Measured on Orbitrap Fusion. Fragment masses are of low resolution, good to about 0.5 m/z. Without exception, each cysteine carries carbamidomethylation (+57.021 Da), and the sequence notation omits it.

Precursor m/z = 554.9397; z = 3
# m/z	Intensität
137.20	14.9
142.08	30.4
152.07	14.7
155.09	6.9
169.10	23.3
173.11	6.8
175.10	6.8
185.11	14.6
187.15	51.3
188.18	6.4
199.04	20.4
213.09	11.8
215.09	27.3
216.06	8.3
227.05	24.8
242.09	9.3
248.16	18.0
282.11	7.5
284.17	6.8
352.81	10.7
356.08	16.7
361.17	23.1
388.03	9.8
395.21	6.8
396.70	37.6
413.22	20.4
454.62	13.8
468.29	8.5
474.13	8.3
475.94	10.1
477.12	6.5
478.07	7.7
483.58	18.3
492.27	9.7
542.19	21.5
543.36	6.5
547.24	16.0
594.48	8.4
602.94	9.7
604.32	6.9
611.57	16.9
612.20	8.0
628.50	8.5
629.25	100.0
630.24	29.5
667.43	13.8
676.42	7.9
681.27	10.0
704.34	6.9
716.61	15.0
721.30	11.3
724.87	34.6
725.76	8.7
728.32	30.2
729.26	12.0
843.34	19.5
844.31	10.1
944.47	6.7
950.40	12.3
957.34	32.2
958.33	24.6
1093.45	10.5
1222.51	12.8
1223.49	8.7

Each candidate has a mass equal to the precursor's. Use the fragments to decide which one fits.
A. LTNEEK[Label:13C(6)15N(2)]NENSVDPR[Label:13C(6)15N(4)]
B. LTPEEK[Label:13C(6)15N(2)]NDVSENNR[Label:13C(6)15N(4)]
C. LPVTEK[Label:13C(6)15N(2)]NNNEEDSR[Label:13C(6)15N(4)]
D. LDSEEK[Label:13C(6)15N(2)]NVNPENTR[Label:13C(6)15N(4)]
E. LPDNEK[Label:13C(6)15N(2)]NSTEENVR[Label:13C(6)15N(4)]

Selected: B, LTPEEK[Label:13C(6)15N(2)]NDVSENNR[Label:13C(6)15N(4)]. Matched ions (b and y): 11 for A, 15 for B, 2 for C, 3 for D and 7 for E.

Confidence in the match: 0.99
Peak labels: y1 +R[Label:13C(6)15N(4)] 185.11, y3 +NN 413.22, y4 +E 542.19, y5 +S 629.25, y6 +V 728.32, y7 +D 843.34, y8 +N 957.34, y9 +K[Label:13C(6)15N(2)] 1093.45, y9++ 547.24, y10 +E 1222.51, y11++ +E 676.42, y12++ +P 724.87, y12+++ 483.58, b2 +LT 215.09, b8++ 468.29, y2-NH3 282.11, y3-H2O 395.21, y5-NH3 612.20, y10-H2O++ 602.94, y11-H2O++ 667.43, a2 187.15, a3 284.17, y4 M+1 543.36, y5 M+1 630.24, y6 M+1 729.26, y7 M+1 844.31, y8 M+1 958.33, y10 M+1 1223.49